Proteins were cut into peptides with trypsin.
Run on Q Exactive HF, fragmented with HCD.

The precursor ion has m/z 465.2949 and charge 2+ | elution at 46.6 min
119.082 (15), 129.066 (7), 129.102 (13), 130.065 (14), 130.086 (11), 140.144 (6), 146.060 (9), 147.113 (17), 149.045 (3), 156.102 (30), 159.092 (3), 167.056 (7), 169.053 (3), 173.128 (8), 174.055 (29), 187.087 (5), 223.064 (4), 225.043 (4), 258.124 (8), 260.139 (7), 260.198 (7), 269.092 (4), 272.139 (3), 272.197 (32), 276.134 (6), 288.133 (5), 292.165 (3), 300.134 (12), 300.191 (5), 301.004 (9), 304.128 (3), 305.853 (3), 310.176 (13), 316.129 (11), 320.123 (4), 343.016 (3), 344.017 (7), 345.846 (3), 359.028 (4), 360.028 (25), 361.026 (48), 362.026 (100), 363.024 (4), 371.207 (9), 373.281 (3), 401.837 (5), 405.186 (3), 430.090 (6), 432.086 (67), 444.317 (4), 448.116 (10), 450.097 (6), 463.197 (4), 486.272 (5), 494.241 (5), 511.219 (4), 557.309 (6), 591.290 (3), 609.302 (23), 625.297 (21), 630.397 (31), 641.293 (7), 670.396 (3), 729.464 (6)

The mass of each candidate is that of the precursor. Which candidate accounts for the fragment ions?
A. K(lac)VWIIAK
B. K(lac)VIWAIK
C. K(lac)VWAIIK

C; K(lac)VWAIIK. Match counts for b and y ions: 6 for A, 6 for B and 10 for C.

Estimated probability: 90%
Fragment ions: 129.102 y1-H2O; 130.086 y1-NH3; 147.113 y1; 159.092 immonium W; 173.128 a1; 260.198 y2; 272.197 a2; 300.191 b2; 373.281 y3; 444.317 y4; 486.272 b3; 557.309 b4; 630.397 y5; 670.396 b5; 729.464 y6